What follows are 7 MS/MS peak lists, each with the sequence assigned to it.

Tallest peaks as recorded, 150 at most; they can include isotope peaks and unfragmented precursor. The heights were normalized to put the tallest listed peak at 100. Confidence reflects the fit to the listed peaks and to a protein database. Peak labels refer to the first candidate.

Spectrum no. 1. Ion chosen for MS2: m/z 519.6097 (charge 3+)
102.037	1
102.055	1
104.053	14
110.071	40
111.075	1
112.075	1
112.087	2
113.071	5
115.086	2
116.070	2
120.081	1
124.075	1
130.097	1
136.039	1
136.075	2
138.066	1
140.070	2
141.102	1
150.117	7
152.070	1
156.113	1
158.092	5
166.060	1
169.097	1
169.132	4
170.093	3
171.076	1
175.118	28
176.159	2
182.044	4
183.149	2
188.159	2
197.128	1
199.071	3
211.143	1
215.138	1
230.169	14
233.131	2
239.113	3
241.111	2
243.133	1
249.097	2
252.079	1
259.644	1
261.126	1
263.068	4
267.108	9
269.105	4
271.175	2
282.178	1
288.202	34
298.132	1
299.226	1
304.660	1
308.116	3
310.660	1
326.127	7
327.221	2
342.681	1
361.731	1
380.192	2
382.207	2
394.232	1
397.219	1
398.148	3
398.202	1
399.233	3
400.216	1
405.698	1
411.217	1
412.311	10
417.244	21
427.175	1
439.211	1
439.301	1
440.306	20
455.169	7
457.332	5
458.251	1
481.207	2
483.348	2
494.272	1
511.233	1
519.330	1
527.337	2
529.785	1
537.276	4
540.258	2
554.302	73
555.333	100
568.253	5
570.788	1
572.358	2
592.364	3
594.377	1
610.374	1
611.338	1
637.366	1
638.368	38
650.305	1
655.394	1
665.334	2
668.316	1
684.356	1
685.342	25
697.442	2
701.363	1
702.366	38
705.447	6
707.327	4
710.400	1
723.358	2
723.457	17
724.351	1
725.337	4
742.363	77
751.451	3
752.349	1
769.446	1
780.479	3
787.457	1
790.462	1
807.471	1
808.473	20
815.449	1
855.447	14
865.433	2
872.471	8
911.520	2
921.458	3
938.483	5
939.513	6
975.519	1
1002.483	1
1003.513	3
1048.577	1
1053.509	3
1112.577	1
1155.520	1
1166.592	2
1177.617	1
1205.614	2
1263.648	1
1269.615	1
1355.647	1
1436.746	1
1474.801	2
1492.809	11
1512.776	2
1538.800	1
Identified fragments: y_1 = 175.118; y_2 = 288.202; y_3 = 417.244; y_4 = 554.302; y_5 = 685.342; y_6 = 742.363; y_7 = 855.447; y_8 = 1002.483; b_1 = 327.221; b_2 = 440.306; b_3 = 555.333; b_4 = 702.366; b_5 = 815.449; b_6 = 872.471; b_7 = 1003.513; b_8(2+) = 570.788; b_9 = 1269.615; y_1-NH3 = 158.092; y_2-NH3 = 271.175; y_3-H2O = 399.233; y_3-NH3 = 400.216; y_4-NH3 = 537.276; y_5-NH3 = 668.316; y_6-H2O = 724.351; y_6-NH3 = 725.337; y_8-CH4SO = 938.483; y_9-CH4SO = 1053.509; y_10-CH4SO = 1166.592; b_4-CH4SO = 638.368; b_4-H2O = 684.356; b_5-CH4SO = 751.451; b_6-CH4SO = 808.473; b_7-CH4SO = 939.513; b_9-CH4SO = 1205.614; a_1 = 299.226; a_2 = 412.311; a_3 = 527.337; a_5 = 787.457; a_7 = 975.519; int(EL-CO) = 215.138; int(M[Oxidation]I-CO) = 233.131; int(HE-CO) = 239.113; int(MH-CO) = 241.111; int(EL) = 243.133; int(HE-H2O) = 249.097; int(M[Oxidation]I) = 261.126; int(DM[Oxidation]) = 263.068; int(HE) = 267.108; int(MH) = 269.105; int(GMH) = 326.127; int(HEL) = 380.192; int(MHE) = 398.148; int(IGMH) = 439.211; int(GMHE) = 455.169; int(MHEL) = 511.233; Imm-E = 102.055; Imm-M = 104.053; Imm-H = 110.071; Imm-R-NH3 = 112.087; whole tag = 230.169; Imm-H 13C = 111.075
Proposed peptide: [TMT6plex]-PLDM[Oxidation]IGMHELR
Confidence: very strong, 99%

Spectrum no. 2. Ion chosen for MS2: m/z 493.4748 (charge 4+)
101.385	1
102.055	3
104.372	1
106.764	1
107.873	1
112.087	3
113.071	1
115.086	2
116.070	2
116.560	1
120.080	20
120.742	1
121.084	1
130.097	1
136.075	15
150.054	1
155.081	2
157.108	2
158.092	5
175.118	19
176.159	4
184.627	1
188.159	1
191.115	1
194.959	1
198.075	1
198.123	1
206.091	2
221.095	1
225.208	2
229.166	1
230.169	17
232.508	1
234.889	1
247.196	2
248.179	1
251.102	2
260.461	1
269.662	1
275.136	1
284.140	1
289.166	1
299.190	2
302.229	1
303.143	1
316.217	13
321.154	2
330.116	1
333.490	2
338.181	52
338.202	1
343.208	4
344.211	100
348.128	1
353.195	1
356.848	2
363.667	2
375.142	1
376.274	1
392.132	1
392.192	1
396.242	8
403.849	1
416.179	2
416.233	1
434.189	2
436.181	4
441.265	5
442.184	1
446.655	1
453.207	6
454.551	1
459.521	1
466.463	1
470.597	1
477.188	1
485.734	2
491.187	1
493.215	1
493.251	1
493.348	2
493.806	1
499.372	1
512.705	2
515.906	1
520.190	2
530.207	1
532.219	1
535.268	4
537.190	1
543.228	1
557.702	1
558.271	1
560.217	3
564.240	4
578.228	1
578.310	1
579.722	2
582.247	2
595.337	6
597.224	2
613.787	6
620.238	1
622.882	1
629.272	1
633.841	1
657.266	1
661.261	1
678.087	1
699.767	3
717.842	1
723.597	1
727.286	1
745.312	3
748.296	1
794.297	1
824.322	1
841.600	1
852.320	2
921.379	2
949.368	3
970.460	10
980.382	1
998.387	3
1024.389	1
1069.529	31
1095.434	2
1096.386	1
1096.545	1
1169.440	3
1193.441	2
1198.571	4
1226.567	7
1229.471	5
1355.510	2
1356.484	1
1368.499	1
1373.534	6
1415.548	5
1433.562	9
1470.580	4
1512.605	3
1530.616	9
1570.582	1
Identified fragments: y_1 = 175.118; y_2 = 338.181; y_3 = 453.207; y_4 = 582.247; y_5 = 745.312; y_8(2+) = 579.722; y_9 = 1229.471; y_11 = 1433.562; y_12 = 1530.616; b_1 = 344.211; b_2 = 441.265; b_4 = 595.337; b_9 = 1226.567; y_1-H2O = 157.108; y_1-NH3 = 158.092; y_2-NH3 = 321.154; y_3-NH3 = 436.181; y_4-H2O = 564.240; y_11-H2O = 1415.548; y_12-H2O = 1512.605; b_4-NH3 = 578.310; a_1 = 316.217; a_9 = 1198.571; int(PG) = 155.081; Imm-E = 102.055; Imm-R-NH3 = 112.087; Imm-F = 120.080; Imm-Y = 136.075; whole tag = 230.169; Imm-F 13C = 121.084
Proposed peptide: [TMT6plex]-NPPGFAFVEYEDYR with a calcium ion in place of two protons (+37.947 Da) (unlocalised)
Confidence: strong, 90%

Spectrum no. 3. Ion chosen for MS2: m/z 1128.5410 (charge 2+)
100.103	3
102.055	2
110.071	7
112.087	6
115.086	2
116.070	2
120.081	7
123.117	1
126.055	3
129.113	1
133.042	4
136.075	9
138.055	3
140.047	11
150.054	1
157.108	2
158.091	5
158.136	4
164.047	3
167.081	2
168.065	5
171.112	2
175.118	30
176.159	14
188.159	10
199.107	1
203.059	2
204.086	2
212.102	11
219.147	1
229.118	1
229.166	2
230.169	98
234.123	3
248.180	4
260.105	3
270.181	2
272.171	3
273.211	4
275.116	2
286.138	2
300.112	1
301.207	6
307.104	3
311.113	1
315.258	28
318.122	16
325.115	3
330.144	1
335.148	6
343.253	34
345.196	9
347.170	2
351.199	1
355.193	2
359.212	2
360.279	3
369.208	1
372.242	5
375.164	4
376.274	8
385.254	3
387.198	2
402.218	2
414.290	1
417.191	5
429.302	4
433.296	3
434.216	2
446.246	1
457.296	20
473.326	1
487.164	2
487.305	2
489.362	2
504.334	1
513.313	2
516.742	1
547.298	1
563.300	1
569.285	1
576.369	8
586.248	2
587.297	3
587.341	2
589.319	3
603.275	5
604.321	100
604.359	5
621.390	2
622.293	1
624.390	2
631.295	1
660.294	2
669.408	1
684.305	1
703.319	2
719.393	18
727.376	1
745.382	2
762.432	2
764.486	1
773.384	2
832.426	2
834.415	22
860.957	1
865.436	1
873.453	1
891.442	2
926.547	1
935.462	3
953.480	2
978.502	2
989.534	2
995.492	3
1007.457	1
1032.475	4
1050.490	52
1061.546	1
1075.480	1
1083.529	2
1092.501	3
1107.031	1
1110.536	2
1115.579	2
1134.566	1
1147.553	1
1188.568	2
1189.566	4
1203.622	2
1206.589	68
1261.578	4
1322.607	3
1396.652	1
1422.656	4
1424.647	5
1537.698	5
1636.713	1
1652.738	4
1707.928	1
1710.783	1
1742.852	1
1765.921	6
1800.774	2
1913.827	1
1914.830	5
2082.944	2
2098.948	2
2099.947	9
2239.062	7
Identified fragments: y_1 = 175.118; y_2 = 335.148; y_3 = 434.216; y_4 = 547.298; y_5 = 604.321; y_7 = 832.426; y_8 = 995.492; y_10 = 1206.589; y_12 = 1422.656; y_13 = 1537.698; y_16 = 1913.827; b_1 = 343.253; b_2 = 457.296; b_3 = 604.359; b_4 = 719.393; b_5 = 834.415; b_6 = 935.462; b_7 = 1050.490; b_9 = 1261.578; b_10 = 1424.647; y_1-H2O = 157.108; y_1-NH3 = 158.091; y_2-NH3 = 318.122; y_3-NH3 = 417.191; y_5-NH3 = 587.297; y_9-NH3 = 1092.501; y_10-NH3 = 1189.566; y_12-NH3(2+) = 703.319; b_3-NH3 = 587.341; b_7-H2O = 1032.475; a_1 = 315.258; a_2 = 429.302; a_3 = 576.369; a_10 = 1396.652; int(GL) = 171.112; int(PN) = 212.102; int(LN[Deamidated]) = 229.118; int(VC[Carbamidomethyl]) = 260.105; int(GLV) = 270.181; int(LN[Deamidated]G) = 286.138; int(PNY) = 375.164; int(PNYLN[Deamidated]) = 603.275; int(PNYLN[Deamidated]G) = 660.294; Imm-R-NH3 = 112.087; Imm-F = 120.081; Imm-R = 129.113; Imm-C(cam) = 133.042; Imm-Y = 136.075; whole tag = 230.169
Proposed peptide: [TMT6plex]-INFDDTDPNYLN[Deamidated]GLVC[Carbamidomethyl]R
Confidence: very strong, 99%

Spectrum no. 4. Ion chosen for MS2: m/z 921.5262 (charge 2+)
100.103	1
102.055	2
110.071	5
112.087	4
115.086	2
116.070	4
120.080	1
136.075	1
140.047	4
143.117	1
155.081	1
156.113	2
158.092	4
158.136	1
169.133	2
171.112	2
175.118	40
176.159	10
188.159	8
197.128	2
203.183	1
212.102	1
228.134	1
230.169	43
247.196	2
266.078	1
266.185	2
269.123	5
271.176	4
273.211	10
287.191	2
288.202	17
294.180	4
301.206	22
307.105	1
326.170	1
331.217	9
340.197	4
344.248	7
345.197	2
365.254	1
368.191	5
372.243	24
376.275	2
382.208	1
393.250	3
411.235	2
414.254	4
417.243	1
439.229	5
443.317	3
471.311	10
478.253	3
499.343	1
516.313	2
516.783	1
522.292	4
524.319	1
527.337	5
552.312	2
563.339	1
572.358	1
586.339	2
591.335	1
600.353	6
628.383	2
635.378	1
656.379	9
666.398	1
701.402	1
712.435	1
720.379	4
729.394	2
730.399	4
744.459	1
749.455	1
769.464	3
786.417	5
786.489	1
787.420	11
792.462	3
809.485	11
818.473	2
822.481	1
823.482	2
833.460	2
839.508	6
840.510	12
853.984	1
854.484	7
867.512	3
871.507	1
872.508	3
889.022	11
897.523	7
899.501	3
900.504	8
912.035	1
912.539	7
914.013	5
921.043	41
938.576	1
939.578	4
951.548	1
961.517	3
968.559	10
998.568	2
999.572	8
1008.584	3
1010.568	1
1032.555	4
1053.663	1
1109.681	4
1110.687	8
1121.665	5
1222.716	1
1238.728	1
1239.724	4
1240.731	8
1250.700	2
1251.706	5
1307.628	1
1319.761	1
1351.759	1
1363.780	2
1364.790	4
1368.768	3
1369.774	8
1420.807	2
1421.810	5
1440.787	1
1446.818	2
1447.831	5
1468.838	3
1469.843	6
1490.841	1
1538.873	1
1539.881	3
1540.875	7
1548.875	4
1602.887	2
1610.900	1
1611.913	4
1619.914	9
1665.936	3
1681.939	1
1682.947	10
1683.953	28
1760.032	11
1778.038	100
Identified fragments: y_1 = 175.118; y_2 = 288.202; y_3 = 417.243; y_4 = 516.313; y_6 = 712.435; y_7 = 809.485; y_9 = 1008.584; y_10 = 1121.665; y_11 = 1250.700; y_12 = 1363.780; b_1 = 331.217; b_2 = 478.253; b_3 = 591.335; b_4 = 720.379; b_5 = 833.460; b_6 = 961.517; b_7 = 1032.555; y_1-NH3 = 158.092; y_2-NH3 = 271.176; y_7-NH3 = 792.462; y_13-CH4SO = 1446.818; b_2-CH4SO = 414.254; b_3-CH4SO = 527.337; b_4-CH4SO = 656.379; b_5-CH4SO = 769.464; b_6-CH4SO = 897.523; b_7-CH4SO = 968.559; a_3 = 563.339; prec-CH4SO(2+) = 889.022; Imm-E = 102.055; Imm-R-NH3 = 112.087; whole tag = 230.169; y_11 13C = 1251.706; y_12 13C = 1364.790; y_13-CH4SO 13C = 1447.831
Proposed peptide: [TMT6plex]-TM[Oxidation]LELQAPPVVELR via the M+1 peak
Confidence: very strong, 99%

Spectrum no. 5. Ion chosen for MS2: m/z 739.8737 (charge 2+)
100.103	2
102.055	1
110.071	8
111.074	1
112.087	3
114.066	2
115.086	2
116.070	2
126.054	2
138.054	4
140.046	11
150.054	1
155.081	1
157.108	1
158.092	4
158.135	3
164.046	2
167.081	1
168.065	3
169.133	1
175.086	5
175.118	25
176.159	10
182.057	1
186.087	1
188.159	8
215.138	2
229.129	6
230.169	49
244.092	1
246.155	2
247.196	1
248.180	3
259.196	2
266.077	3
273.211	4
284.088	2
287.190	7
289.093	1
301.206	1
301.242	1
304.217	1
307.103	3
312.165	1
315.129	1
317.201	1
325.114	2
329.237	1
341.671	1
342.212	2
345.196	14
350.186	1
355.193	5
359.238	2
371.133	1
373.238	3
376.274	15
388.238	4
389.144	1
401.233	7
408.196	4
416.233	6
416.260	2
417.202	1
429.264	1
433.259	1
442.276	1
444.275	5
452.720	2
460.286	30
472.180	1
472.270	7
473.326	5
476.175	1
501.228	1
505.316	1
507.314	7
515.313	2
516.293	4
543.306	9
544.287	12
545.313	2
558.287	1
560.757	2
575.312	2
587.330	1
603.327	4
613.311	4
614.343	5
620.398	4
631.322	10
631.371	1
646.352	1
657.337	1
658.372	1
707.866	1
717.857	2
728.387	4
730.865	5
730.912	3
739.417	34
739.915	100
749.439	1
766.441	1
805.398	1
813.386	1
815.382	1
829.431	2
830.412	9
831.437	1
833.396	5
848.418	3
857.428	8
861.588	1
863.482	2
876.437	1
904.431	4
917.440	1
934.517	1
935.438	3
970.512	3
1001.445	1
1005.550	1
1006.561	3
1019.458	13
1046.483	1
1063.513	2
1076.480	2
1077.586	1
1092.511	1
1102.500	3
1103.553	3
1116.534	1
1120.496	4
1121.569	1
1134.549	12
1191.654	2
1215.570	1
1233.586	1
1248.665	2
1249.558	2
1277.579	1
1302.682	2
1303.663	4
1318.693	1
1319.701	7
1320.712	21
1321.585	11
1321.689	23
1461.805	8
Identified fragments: y_1 = 175.118; y_2 = 246.155; y_3 = 359.238; y_4 = 460.286; y_5 = 575.312; y_6 = 646.352; y_7 = 848.418; y_9 = 1063.513; y_10 = 1134.549; b_1 = 345.196; b_2 = 416.233; b_3 = 544.287; b_4 = 631.322; b_5 = 833.396; b_6 = 904.431; b_7 = 1019.458; b_8 = 1120.496; b_9 = 1233.586; y_1-H2O = 157.108; y_1-NH3 = 158.092; y_2-NH3 = 229.129; y_3-NH3 = 342.212; y_4-H2O = 442.276; y_5-NH3 = 558.287; y_7-H2O = 830.412; y_8-H2O = 917.440; y_9-NH3 = 1046.483; y_10-H2O = 1116.534; b_4-H2O = 613.311; b_5-H2O = 815.382; b_7-H2O = 1001.445; b_8-H2O = 1102.500; b_9-H2O = 1215.570; a_1 = 317.201; a_2 = 388.238; a_3 = 516.293; a_4 = 603.327; a_5 = 805.398; a_6 = 876.437; a_8 = 1092.511; prec-H2O(2+) = 730.865; int(W[Oxidation]AD) = 389.144; int(SW[Oxidation]AD) = 476.175; Imm-R-NH3 = 112.087; whole tag = 230.169
Proposed peptide: [TMT6plex]-DAQSW[Oxidation]ADTLAR
Confidence: strong, 90%

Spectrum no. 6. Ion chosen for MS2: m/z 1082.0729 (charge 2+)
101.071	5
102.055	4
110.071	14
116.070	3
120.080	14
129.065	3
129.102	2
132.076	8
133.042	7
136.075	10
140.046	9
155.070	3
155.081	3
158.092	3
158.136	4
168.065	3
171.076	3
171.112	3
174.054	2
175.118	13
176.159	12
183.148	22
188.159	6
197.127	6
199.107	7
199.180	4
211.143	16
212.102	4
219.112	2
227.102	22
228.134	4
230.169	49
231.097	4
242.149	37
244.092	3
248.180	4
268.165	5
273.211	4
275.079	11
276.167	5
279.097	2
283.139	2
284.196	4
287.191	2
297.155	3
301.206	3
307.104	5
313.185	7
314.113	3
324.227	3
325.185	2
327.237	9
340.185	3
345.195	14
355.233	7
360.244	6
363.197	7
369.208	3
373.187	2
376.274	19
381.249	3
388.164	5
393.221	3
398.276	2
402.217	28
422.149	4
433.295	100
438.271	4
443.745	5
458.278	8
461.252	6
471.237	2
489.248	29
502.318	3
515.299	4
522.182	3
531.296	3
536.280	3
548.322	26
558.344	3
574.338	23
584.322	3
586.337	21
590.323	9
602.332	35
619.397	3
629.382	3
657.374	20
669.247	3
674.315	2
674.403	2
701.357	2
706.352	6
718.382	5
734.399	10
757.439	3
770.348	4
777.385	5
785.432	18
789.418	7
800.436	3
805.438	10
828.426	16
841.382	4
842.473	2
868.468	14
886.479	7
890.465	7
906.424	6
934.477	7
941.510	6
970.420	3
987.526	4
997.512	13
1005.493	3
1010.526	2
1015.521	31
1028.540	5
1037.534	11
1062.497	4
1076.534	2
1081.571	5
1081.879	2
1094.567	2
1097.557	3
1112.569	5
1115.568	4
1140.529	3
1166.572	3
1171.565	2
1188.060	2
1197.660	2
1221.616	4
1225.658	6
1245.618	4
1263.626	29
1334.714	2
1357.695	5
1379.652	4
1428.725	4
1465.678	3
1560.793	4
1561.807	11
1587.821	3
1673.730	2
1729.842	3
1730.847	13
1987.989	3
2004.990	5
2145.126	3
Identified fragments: y_1 = 376.274; y_2 = 433.295; y_3 = 548.322; y_4 = 734.399; y_5 = 805.438; y_6 = 934.477; y_9 = 1221.616; y_10 = 1334.714; y_12 = 1560.793; b_1 = 287.191; b_2 = 402.217; b_3 = 489.248; b_4 = 602.332; b_6 = 828.426; b_7 = 941.510; b_8 = 1028.540; b_9 = 1115.568; b_11 = 1357.695; b_12 = 1428.725; b_14 = 1729.842; y_3-NH3 = 531.296; b_3-H2O = 471.237; b_4-H2O = 584.322; b_8-H2O = 1010.526; b_9-H2O = 1097.557; a_3 = 461.252; a_4 = 574.338; a_6 = 800.436; prec(2+) = 1081.571; int(LPE) = 340.185; Imm-E = 102.055; whole tag = 230.169; y_12 13C = 1561.807; b_14 13C = 1730.847
Proposed peptide: [TMT6plex]-GDSLPELSSIEAWDGK[TMT6plex] via the M+1 peak
Confidence: very strong, 98%

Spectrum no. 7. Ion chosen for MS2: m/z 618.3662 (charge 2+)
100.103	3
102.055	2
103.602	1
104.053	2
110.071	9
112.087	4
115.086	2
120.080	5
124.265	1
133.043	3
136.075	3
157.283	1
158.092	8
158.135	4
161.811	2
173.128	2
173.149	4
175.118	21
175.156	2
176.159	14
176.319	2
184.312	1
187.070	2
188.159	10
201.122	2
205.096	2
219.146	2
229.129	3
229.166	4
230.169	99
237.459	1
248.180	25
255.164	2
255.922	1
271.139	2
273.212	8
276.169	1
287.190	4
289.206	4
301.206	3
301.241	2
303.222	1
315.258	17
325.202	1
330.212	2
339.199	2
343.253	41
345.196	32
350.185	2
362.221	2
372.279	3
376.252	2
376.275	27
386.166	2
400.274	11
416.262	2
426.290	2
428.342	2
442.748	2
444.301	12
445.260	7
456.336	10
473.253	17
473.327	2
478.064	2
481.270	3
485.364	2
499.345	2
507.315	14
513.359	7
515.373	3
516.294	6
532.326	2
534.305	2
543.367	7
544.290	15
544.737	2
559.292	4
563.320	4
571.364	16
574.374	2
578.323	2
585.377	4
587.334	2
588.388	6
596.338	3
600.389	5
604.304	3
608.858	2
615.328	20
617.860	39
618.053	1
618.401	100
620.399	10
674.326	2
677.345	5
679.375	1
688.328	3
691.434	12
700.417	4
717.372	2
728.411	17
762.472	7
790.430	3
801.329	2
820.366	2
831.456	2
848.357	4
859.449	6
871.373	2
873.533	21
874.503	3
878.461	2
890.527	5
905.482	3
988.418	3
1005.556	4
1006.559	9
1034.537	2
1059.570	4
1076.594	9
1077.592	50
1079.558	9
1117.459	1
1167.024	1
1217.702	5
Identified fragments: y_1 = 376.275; y_2 = 507.315; y_3 = 620.399; y_4 = 691.434; y_5 = 762.472; y_6 = 890.527; b_1 = 345.196; b_2 = 473.253; b_3 = 544.290; b_4 = 615.328; b_5 = 728.411; b_6 = 859.449; a_2 = 445.260; a_3 = 516.294; a_4 = 587.334; a_5 = 700.417; a_6 = 831.456; prec-H2O(2+) = 608.858; prec(2+) = 617.860; int(QAA) = 271.139; Imm-M = 104.053; whole tag = 230.169
Proposed peptide: [TMT6plex]-DQAALMK[TMT6plex] via the M+1 peak
Confidence: very strong, 99%

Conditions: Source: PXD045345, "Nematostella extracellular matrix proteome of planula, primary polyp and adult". Source organism: Nematostella vectensis. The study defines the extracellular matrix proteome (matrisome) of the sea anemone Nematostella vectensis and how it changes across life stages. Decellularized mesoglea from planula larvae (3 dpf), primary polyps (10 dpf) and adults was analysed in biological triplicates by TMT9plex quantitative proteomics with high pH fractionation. Digest: trypsin. Instrument: Q Exactive.